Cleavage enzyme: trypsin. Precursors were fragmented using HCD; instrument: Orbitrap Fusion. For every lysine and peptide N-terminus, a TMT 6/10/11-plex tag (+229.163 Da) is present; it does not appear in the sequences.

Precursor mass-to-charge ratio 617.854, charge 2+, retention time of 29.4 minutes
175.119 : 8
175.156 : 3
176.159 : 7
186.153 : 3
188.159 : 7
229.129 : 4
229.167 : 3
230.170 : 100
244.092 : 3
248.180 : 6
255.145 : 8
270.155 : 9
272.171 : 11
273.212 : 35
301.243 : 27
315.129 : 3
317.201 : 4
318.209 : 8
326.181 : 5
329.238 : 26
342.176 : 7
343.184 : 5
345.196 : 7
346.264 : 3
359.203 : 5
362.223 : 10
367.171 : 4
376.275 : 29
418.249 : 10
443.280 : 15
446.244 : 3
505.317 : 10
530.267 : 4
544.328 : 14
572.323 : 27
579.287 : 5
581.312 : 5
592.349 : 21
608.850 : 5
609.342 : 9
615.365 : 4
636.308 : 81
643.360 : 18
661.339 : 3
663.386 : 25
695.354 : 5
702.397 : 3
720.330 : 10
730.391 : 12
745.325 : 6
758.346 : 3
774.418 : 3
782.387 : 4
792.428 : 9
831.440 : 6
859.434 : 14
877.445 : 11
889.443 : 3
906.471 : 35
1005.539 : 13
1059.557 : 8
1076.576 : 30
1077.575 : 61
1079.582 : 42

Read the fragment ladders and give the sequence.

Neutral precursor mass: 1233.693 Da, from m/z 617.854 at charge 2+.

y ladder as read from the C-terminus, with water plus a proton (19.018) as the base:
y1 376.275: +357.257 = K(+229.16)
y2 505.317: +129.042 = E
y3 592.349: +87.032 = S
y4 663.386: +71.037 = A
y5 792.428: +129.042 = E
y6 906.471: +114.043 = N
Last y ion to MH+: 328.23 = V with the terminal +229.16

b series, read from the N-terminus, starting from a proton (1.007):
b1 329.238: +328.231 = V with the terminal +229.16
b2 443.280: +114.042 = N
b3 572.323: +129.043 = E
b4 643.360: +71.037 = A
b5 730.391: +87.031 = S
b6 859.434: +129.043 = E
Beyond the last b ion, up to the whole peptide (MH+, less water): 357.26 = K(+229.16)

Assigned peptide VNEASEK, theoretical mass 1233.697 Da.

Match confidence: 99%
Assignments:
  230.170 intact tag
  301.243 a1
  315.129 internal NEA
  329.238 b1
  376.275 y1
  443.280 b2
  505.317 y2
  544.328 a3
  572.323 b3
  592.349 y3
  608.850 precursor-H2O 2+
  609.342 precursor-NH3 2+
  615.365 a4
  643.360 b4
  663.386 y4
  702.397 a5
  730.391 b5
  774.418 y5-H2O
  792.428 y5
  831.440 a6
  859.434 b6
  889.443 y6-NH3
  906.471 y6